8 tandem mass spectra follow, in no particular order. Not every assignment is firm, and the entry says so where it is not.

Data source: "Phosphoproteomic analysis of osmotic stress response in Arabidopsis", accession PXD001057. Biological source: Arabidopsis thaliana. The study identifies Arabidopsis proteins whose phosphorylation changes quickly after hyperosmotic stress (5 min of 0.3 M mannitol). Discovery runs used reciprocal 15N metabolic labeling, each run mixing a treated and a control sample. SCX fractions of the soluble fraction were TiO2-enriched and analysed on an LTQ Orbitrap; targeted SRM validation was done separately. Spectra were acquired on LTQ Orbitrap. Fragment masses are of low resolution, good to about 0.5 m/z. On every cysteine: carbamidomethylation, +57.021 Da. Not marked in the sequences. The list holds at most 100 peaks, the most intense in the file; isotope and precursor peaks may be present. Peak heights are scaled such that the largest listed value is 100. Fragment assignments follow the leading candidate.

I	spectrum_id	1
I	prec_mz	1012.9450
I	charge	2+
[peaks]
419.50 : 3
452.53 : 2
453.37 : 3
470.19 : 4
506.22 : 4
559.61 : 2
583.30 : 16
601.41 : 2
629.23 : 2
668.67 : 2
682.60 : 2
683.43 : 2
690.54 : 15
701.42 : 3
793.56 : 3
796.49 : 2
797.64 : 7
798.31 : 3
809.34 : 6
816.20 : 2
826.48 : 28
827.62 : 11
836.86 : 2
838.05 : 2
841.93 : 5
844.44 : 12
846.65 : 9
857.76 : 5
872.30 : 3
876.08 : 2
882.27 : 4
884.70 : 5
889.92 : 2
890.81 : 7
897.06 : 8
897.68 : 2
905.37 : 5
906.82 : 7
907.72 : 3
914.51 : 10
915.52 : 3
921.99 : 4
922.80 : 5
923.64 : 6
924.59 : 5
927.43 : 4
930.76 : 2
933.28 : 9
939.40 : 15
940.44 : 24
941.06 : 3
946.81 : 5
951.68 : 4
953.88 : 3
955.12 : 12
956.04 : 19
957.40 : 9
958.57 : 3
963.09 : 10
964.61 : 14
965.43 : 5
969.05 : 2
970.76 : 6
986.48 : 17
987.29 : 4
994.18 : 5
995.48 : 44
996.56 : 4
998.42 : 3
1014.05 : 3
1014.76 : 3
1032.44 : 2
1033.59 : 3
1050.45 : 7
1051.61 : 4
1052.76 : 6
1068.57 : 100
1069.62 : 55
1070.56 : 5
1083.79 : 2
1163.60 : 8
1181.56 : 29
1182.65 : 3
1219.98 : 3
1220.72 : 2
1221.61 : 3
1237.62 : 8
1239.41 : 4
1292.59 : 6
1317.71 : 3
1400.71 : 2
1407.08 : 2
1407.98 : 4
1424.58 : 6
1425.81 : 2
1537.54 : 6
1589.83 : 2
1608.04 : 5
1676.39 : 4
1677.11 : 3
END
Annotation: 506.22 y5 | 690.54 y7 | 1068.57 y10 | 1181.56 y11 | 1424.58 y13 | 601.41 b5 | 844.44 b7 | 957.40 b8 | 1050.45 y10-18 | 1163.60 y11-18 | 1292.59 y12-18 | 470.19 b4-18 | 583.30 b5-18 | 826.48 b7-18 | 939.40 b8-18 | 940.44 b8-17 | 1237.62 b11-98 | 1317.71 b11-18 | 827.62 b7-18 iso1 | 958.57 b8 iso1 | 1069.62 y10 iso1 | 1182.65 y11 iso1
Match: EQTELNELPNS(ph)PSSSGQK - 98%

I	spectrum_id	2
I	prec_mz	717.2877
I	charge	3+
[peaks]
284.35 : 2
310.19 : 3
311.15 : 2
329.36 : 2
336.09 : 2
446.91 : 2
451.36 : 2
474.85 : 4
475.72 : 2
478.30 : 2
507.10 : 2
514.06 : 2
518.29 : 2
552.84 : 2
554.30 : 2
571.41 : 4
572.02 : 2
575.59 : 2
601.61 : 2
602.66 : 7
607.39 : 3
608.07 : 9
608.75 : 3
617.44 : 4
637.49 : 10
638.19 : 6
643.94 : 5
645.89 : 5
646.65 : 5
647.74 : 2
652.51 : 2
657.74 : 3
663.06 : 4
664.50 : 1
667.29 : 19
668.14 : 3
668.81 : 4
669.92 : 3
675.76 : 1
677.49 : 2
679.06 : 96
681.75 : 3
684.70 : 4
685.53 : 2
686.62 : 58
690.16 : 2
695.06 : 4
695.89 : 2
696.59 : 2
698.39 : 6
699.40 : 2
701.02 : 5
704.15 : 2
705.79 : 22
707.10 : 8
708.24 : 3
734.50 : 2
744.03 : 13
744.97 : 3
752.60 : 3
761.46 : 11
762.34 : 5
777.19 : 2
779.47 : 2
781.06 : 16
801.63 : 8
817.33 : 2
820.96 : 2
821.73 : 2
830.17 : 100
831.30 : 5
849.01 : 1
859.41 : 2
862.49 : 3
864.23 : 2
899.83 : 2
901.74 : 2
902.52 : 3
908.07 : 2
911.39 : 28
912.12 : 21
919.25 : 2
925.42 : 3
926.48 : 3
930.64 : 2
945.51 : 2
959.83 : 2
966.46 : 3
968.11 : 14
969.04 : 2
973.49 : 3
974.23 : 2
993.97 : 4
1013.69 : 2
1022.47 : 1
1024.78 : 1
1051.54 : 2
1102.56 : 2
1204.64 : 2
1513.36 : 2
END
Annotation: 310.19 y6^2 | 734.50 y7 | 686.62 y12^2 | 744.03 y13^2 | 801.63 y14^2 | 830.17 y15^2 | 911.39 y16^2 | 608.07 y16^3 | 968.11 y17^2 | 779.47 b7 | 695.06 y13-98^2 | 752.60 y14-98^2 | 781.06 y15-98^2 | 862.49 y16-98^2 | 637.49 y12-98^2 or y11^2
Match: QSIYGDDPDEES(ph)DSGAKEK - 50%; QSIYGDDPDEESDS(ph)GAKEK - 45%

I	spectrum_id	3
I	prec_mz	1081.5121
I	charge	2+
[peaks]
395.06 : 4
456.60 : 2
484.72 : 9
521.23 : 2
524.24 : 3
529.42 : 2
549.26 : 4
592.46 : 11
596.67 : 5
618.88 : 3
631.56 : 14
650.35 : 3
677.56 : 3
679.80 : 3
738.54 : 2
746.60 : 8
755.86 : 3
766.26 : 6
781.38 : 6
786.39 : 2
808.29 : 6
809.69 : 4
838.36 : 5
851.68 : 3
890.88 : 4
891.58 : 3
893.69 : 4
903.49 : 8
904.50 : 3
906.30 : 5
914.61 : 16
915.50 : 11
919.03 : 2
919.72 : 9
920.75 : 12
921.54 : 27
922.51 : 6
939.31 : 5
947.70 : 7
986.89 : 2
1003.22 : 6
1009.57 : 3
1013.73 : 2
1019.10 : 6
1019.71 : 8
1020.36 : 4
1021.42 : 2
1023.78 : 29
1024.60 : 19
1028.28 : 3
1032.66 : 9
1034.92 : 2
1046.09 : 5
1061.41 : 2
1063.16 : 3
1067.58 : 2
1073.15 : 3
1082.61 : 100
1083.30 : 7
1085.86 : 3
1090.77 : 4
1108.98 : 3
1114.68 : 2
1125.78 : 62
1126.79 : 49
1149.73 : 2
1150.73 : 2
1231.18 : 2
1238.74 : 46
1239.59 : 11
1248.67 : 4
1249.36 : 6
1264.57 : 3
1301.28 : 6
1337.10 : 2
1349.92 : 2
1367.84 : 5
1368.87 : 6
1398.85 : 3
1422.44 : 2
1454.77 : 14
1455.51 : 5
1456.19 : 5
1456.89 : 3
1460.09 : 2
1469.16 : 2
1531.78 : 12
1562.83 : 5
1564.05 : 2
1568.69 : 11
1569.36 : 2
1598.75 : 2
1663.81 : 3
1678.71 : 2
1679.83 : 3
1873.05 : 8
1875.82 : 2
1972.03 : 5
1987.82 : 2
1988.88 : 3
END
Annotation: 631.56 y5 | 746.60 y6 | 914.61 y8 | 1125.78 y10 | 1238.74 y11 | 1367.84 y12 | 1454.77 y13 | 1046.09 y19^2 | 1248.67 b12 | 1531.78 b15 | 1678.71 b16 | 1349.92 y12-18 | 1150.73 b12-98 | 1398.85 b14-18 | 1009.57 a10 | 1032.66 precursor-98^2 | 915.50 y8 iso1 | 1126.79 y10 iso1 | 1239.59 y11 iso1
Match: AS(ph)SGPDLSEIPNPADFPVIR - 55%; ASS(ph)GPDLSEIPNPADFPVIR - 45%

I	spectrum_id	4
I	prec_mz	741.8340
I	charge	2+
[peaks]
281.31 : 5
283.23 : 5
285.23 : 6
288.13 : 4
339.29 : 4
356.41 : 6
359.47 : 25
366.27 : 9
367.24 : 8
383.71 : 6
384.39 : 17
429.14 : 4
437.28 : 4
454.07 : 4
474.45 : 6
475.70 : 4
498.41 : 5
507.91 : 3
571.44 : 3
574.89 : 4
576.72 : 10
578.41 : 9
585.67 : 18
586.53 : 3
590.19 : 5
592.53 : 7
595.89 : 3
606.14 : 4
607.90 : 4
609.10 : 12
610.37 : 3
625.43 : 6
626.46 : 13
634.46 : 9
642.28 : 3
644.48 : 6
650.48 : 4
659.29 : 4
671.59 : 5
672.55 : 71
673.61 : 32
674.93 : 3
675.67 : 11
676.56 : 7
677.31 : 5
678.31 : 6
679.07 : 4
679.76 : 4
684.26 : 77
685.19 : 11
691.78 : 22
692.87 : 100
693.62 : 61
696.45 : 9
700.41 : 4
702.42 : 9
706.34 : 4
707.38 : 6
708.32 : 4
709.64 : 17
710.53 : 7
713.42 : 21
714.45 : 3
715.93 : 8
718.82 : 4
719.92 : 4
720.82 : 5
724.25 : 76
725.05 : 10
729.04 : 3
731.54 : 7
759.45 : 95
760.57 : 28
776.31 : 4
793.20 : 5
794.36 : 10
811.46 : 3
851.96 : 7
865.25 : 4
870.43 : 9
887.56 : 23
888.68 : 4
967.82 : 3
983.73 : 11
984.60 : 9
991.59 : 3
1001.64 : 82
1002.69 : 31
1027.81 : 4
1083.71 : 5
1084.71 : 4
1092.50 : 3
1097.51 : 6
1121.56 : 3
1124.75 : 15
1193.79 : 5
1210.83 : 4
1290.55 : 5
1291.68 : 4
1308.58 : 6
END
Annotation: 359.47 y3 | 474.45 y4 | 672.55 y6 | 759.45 y7 | 887.56 y8 | 1001.64 y9 | 634.46 y11^2 | 691.78 y12^2 | 724.25 b6 | 811.46 b7 | 1124.75 b10 | 1308.58 b12 | 983.73 y9-18 | 1083.71 y10-17 | 585.67 y11-98^2 | 285.23 b3-98 | 366.27 b3-17 | 384.39 b4-98 | 498.41 b5-98 | 578.41 b5-18 | 626.46 b6-98 | 706.34 b6-18 | 707.38 b6-17 | 713.42 b7-98 | 794.36 b7-17 | 991.59 b9-18 | 1097.51 b11-98 | 1210.83 b12-98 | 696.45 a6 | 692.87 precursor-98^2 | 673.61 y6 iso1 | 714.45 b7-98 iso1 | 760.57 y7 iso1 | 888.68 y8 iso1 | 1002.69 y9 iso1 | 1084.71 y10-17 iso1
Match: TNS(ph)VNQSPTDAIR - 98%

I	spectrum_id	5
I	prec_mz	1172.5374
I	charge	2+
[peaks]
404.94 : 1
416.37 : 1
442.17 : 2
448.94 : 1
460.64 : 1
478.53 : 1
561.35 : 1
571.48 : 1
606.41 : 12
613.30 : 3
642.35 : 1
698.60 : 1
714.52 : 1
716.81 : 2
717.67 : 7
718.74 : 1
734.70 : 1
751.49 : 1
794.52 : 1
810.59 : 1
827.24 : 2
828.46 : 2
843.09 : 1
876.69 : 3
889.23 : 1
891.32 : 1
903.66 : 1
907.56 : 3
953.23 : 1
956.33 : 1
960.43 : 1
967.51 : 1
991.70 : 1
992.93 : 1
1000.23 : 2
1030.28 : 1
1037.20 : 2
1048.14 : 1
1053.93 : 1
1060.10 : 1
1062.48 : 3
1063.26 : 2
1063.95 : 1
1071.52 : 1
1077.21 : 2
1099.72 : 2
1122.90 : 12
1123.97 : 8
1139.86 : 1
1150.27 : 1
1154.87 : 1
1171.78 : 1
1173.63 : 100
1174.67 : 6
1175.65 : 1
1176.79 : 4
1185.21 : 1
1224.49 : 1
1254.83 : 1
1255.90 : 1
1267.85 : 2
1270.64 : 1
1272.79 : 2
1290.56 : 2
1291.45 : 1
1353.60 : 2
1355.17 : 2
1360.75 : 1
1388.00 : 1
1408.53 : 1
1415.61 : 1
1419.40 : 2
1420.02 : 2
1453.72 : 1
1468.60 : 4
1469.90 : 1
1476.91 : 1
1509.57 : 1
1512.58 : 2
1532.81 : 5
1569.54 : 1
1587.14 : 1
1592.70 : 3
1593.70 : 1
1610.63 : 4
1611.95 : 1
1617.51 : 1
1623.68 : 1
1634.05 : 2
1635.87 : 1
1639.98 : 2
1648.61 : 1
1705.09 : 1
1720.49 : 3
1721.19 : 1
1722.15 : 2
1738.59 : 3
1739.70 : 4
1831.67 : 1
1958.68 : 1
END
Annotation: no assignments
Match: unidentified

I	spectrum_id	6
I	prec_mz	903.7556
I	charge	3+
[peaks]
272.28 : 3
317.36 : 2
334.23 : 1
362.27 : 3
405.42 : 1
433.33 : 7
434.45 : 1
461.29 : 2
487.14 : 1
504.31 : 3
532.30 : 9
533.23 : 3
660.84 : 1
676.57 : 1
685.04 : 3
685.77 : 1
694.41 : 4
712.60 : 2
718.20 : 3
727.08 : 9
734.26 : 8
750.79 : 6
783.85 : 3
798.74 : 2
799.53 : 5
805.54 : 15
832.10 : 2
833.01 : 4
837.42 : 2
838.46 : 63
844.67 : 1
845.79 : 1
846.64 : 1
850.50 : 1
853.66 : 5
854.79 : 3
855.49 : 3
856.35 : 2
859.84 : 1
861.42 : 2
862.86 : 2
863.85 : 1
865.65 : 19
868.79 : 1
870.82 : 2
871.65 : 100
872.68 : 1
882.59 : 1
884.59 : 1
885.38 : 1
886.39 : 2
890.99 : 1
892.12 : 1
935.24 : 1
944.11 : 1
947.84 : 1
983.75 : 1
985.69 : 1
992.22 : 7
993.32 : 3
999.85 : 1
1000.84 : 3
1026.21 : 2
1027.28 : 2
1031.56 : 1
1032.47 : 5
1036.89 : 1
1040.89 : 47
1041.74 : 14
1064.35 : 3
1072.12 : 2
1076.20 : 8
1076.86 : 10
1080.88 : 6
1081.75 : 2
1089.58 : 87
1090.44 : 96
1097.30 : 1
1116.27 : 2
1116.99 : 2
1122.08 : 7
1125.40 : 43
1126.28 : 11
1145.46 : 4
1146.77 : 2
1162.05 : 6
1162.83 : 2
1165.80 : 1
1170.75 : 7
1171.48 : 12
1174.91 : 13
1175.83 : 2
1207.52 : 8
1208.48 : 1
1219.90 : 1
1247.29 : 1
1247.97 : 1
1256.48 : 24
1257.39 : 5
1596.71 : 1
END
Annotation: 272.28 y2 | 734.26 y13^2 | 1040.89 y18^2 | 1089.58 y19^2 | 727.08 y19^3 | 1125.40 y20^2 | 1174.91 y21^2 | 870.82 y23^3 | 362.27 b3 | 532.30 b5 | 1076.86 b10 | 798.74 b14^2 | 1064.35 b19^2 | 1076.20 y20-98^2 | 1170.75 b22-98^2 | 504.31 a5 | 1256.48 y22^2 or y23-98^2 | 533.23 b5 iso1
Match: VVYVAPPRPPS(ph)PVREGSEEGSS(ph)PR - 70%; VVYVAPPRPPS(ph)PVREGSEEGS(ph)SPR - 20%

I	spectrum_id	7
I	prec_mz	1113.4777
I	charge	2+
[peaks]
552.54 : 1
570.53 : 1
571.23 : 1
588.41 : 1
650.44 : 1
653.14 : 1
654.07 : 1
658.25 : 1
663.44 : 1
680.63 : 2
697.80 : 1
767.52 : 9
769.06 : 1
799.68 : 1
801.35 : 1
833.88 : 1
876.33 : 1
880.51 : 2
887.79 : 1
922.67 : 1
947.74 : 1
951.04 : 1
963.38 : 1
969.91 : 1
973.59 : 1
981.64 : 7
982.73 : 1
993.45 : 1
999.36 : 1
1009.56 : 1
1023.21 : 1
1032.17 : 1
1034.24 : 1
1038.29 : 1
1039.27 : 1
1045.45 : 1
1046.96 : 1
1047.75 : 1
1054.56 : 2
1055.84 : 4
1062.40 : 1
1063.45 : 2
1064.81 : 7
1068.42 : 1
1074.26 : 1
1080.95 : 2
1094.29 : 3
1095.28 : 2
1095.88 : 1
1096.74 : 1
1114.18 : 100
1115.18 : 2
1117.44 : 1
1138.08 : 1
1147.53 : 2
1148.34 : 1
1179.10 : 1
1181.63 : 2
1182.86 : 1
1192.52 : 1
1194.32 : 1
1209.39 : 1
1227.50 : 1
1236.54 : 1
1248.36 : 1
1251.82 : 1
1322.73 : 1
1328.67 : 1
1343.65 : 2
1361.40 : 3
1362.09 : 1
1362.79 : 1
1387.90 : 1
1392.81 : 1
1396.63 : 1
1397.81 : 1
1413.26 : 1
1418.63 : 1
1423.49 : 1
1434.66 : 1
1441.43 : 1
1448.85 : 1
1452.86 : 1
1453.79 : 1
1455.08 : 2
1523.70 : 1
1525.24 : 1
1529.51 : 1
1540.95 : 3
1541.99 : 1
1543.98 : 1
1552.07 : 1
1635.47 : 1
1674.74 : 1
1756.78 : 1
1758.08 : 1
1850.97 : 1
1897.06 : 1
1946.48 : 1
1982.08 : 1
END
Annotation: 552.54 y4 | 680.63 y5 | 767.52 y6 | 880.51 y7 | 981.64 y8 | 1181.63 y10 | 1453.79 y13 | 1540.95 y14 | 1756.78 y16 | 922.67 y17^2 | 1045.45 b10 | 1674.74 b16 | 663.44 y5-17 | 588.41 b6-98 | 1147.53 b12-98 | 1227.50 b12-18 | 1328.67 b13-18 | 1448.85 b15-98 | 1982.08 b19-98 | 658.25 a6 | 1064.81 precursor-98^2 | 982.73 y8 iso1 | 1148.34 b12-98 iso1 | 1541.99 y14 iso1
Match: NS(ph)TSSESGSQSITLSQEEFK - 55%; NSTS(ph)SESGSQSITLSQEEFK - 20%; NST(ph)SSESGSQSITLSQEEFK - 15%

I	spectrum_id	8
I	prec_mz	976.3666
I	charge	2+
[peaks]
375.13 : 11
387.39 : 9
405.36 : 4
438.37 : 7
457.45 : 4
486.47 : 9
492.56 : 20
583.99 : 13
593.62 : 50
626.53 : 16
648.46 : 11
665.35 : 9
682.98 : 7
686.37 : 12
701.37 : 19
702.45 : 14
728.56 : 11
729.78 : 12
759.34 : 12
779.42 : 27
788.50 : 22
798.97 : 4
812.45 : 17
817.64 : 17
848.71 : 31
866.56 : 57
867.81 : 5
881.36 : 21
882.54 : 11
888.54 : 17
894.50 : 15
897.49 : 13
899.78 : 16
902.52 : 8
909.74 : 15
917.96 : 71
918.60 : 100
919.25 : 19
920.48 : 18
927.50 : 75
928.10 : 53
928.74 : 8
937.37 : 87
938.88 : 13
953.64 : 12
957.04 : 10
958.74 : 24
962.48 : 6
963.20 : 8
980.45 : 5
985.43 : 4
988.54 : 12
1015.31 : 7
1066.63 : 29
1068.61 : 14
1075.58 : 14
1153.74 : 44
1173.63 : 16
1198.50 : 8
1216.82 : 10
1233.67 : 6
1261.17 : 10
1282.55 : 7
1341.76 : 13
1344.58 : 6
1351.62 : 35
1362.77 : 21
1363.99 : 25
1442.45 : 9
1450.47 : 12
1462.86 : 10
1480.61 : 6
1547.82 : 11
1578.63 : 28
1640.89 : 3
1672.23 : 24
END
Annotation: 405.36 y3 | 492.56 y4 | 593.62 y5 | 779.42 y7 | 866.56 y8 | 937.37 y9 | 1066.63 y10 | 1153.74 y11 | 1282.55 y12 | 1578.63 y14 | 897.49 y16^2 | 1015.31 b9 | 1173.63 b11 | 1547.82 b15 | 387.39 y3-18 | 1351.62 y13-98 | 1480.61 y14-98 | 848.71 y16-98^2 | 486.47 b5-17 | 701.37 b7-98 | 788.50 b8-98 | 988.54 b10-98 | 1068.61 b10-18 | 1075.58 b11-98 | 1362.77 b14-98 | 927.50 precursor-98^2
Match: ASSQES(ph)ESEASGETSEEK - 60%; ASS(ph)QESESEASGETSEEK - 20%; ASSQESES(ph)EASGETSEEK - 10%; AS(ph)SQESESEASGETSEEK - 5%